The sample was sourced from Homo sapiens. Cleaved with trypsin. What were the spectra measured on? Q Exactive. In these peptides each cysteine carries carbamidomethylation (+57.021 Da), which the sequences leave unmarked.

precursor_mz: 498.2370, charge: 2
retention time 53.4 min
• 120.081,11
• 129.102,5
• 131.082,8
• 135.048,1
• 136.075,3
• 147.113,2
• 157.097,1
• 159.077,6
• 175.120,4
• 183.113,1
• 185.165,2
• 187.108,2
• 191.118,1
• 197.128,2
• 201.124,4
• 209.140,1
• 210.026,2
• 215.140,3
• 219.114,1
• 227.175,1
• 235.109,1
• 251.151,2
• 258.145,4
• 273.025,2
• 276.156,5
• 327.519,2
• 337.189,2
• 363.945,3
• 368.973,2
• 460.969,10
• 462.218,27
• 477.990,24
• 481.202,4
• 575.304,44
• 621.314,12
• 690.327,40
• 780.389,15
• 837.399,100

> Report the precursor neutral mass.
Using (m/z − 1.00728) × 2, the mass is 994.459 Da.

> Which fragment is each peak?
[(147.113, "y1+ +K"), (276.156, "y2+ +E"), (462.218, "y4+ +GE"), (575.304, "y5+ +I"), (690.327, "y6+ +D"), (837.399, "y7+ +F"), (159.077, "b2+ +SA"), (129.102, "y1-H2O+"), (258.145, "y2-H2O+"), (131.082, "a2+"), (191.118, "int. AF-CO"), (219.114, "int. AF"), (120.081, "Imm-F")]

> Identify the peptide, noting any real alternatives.
SAFDIGEEK, probability 0.99

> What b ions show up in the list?
b2.